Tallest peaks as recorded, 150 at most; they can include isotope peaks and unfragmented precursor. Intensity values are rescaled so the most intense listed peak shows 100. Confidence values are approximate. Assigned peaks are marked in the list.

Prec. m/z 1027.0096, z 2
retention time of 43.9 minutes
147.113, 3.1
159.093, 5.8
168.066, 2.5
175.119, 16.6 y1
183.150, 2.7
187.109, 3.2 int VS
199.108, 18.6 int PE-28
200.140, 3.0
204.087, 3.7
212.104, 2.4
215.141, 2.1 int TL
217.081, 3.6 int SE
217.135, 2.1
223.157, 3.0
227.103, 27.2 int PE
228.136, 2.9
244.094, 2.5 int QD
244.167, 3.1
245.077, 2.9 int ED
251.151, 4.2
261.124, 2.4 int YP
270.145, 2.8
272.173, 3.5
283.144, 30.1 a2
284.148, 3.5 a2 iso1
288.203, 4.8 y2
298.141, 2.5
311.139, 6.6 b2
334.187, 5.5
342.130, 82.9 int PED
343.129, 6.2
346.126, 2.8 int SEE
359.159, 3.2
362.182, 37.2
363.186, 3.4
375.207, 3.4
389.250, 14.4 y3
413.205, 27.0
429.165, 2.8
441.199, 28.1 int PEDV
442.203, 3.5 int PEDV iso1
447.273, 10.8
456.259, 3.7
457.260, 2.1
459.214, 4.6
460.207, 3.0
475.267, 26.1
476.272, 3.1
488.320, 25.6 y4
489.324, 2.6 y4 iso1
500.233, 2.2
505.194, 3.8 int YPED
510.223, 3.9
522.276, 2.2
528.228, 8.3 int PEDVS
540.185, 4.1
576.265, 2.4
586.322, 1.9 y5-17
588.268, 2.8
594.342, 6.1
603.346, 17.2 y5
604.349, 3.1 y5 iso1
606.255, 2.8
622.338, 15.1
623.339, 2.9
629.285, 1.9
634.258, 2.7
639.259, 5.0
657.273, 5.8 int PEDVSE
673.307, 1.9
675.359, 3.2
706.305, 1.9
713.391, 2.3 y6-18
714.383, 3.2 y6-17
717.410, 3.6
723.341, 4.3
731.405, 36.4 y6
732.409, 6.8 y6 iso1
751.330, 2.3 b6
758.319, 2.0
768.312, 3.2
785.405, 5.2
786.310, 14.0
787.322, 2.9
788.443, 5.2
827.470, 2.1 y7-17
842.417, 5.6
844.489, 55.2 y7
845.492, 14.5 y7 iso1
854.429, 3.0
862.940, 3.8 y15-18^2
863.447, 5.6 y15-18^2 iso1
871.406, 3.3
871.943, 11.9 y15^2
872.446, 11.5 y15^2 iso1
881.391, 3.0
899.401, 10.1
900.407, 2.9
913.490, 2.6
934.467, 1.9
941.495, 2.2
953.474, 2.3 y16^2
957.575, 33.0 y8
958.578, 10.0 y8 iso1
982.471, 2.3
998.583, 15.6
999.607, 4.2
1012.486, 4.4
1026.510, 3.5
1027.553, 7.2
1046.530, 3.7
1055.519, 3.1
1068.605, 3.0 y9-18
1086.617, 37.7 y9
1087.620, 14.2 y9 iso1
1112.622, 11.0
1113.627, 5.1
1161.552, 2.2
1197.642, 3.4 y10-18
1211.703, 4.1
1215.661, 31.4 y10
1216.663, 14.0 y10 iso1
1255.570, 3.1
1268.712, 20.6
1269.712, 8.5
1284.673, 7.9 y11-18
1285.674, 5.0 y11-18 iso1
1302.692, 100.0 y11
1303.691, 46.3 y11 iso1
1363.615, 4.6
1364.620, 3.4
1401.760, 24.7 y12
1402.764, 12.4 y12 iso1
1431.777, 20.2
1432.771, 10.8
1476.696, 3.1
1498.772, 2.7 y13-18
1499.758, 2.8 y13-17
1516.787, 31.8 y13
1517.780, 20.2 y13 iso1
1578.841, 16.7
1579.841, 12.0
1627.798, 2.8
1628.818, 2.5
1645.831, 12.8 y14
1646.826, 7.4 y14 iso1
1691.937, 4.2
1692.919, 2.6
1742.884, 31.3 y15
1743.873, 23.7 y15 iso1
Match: FYPEDVSEEIIQDVTLR (confident)
Mods: none
Chemical formula: C92H141N21O32
Error: -0.2 ppm

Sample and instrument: Organism: Trichuris suis. Proteolytic enzyme: trypsin. The instrument was Q Exactive.